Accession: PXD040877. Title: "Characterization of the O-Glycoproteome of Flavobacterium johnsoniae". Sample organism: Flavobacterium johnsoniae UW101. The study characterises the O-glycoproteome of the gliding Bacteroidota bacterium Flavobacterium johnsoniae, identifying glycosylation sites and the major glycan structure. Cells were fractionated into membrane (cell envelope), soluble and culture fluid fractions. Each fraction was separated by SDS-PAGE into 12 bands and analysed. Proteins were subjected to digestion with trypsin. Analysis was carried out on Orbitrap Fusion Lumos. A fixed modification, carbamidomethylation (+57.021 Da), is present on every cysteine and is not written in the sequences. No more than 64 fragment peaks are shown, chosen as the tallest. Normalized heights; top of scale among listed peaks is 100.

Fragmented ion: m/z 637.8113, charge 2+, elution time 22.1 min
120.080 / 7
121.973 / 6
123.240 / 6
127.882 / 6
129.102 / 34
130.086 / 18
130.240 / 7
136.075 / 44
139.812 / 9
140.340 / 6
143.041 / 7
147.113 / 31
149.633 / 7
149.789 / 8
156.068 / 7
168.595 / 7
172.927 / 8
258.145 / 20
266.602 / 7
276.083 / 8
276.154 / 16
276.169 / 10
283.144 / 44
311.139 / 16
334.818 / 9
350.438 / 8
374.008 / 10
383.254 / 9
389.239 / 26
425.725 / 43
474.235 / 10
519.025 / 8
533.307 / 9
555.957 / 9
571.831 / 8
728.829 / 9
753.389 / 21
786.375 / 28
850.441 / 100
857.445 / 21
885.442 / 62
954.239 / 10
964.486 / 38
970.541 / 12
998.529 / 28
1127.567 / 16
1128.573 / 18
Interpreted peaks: y7 (850.44), imm(Y) (136.08), a2 (283.14), y7^2 (425.73), y8 (964.49), y6 (753.39), KE internal (258.15), b2 (311.14), y2 (276.17), y8-17^2 (474.24), y4 (533.31), imm(F) (120.08)
Proposed peptide: YFNPGYKETR 99%
Modifications: none | Elemental formula: C59H83N15O17 | Monoisotopic mass: 1273.6091 Da | Precursor mass error: -0.9 ppm | Bond coverage: 5 of 9